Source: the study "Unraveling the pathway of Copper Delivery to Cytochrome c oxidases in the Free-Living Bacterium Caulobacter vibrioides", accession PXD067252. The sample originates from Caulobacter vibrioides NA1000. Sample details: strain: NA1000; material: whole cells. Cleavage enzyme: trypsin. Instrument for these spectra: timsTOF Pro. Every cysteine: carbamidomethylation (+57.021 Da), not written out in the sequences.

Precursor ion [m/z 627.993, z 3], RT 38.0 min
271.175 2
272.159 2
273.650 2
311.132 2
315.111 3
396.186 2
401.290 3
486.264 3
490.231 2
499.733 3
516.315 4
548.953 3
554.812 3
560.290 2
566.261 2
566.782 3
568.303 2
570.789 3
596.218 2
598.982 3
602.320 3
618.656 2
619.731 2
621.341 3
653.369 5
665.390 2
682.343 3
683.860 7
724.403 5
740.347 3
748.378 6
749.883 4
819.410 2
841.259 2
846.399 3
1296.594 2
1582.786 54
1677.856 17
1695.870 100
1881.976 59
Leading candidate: SVLSEEEREVAHDILR
Certainty: firm
Modifications: none; Theoretical neutral mass: 1880.9592 Da; Explained intensity: 80%; Cleavages seen: 10 of 15; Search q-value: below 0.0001; Precursor neutral mass: 1880.957 Da; Residues the ladder does not order: R8-V10, I14-R16
Peak labels:
1695.87	y14
1881.98	precursor
1582.79	y13
1677.86	y14-H2O
683.86	y11++
748.38	y12++
653.37	y5
724.40	y6
516.32	y4
554.81	y9++
598.98	y15+++
401.29	y3
570.79	b10-H2O++
271.18	y2-NH3